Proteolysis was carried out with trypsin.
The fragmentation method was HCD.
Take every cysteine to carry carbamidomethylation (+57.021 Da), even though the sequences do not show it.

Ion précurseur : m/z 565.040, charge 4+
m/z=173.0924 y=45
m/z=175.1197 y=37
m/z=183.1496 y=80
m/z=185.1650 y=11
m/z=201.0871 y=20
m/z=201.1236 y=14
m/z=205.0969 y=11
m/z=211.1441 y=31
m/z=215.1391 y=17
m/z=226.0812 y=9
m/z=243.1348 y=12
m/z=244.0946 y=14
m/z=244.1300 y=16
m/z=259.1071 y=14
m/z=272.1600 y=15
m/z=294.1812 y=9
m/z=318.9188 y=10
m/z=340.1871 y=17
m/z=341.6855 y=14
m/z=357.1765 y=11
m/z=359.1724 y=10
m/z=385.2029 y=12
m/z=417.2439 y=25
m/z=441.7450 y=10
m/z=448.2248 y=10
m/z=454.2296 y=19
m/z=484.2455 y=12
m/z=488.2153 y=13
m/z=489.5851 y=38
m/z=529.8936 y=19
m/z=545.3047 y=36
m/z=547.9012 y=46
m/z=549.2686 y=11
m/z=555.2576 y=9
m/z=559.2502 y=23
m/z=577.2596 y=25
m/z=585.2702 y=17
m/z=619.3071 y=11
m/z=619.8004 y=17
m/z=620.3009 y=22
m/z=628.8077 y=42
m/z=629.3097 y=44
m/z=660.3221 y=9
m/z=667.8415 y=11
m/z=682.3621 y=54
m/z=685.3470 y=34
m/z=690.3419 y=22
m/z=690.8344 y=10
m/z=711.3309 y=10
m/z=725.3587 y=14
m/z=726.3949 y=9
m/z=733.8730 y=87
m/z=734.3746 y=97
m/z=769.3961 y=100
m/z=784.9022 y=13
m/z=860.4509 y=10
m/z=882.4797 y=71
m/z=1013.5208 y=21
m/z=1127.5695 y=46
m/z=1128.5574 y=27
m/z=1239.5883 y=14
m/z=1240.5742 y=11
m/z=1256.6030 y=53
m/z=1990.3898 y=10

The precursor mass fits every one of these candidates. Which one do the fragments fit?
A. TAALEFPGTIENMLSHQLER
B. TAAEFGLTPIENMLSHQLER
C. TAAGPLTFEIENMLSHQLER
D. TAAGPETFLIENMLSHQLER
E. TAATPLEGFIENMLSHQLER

The answer is B, TAAEFGLTPIENMLSHQLER. The b and y ion matches total 16 for A, 20 for B, 17 for C, 16 for D and 16 for E.

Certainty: secure, 99%
Interpreted peaks: 173.0924 -> b2, 175.1197 -> y1, 183.1496 -> PI-CO internal, 201.0871 -> AE internal, 201.1236 -> LS internal, 205.0969 -> FG internal, 211.1441 -> PI internal, 215.1391 -> LT internal, 226.0812 -> EN-H2O internal, 243.1348 -> IE internal, 244.0946 -> EN internal, 244.1300 -> b3, 272.1600 -> GLT internal, 340.1871 -> PIE internal, 341.6855 -> y5++, 357.1765 -> IEN internal, 359.1724 -> NML internal, 385.2029 -> y6++, 417.2439 -> y3, 441.7450 -> y7++, 454.2296 -> PIEN internal, 488.2153 -> IENM internal, 489.5851 -> y12+++, 545.3047 -> y4, 549.2686 -> a6, 559.2502 -> b6-H2O, 577.2596 -> b6, 585.2702 -> PIENM internal, 619.8004 -> y10-H2O++, 620.3009 -> y10-NH3++, 628.8077 -> y10++, 629.3097 -> y10++ isotope, 682.3621 -> y5, 685.3470 -> y11++, 690.3419 -> b7, 725.3587 -> y12-NH3++, 733.8730 -> y12++, 734.3746 -> y12++ isotope, 769.3961 -> y6, 860.4509 -> y15-H2O++, 882.4797 -> y7, 1013.5208 -> y8, 1127.5695 -> y9, 1239.5883 -> y10-NH3, 1256.6030 -> y10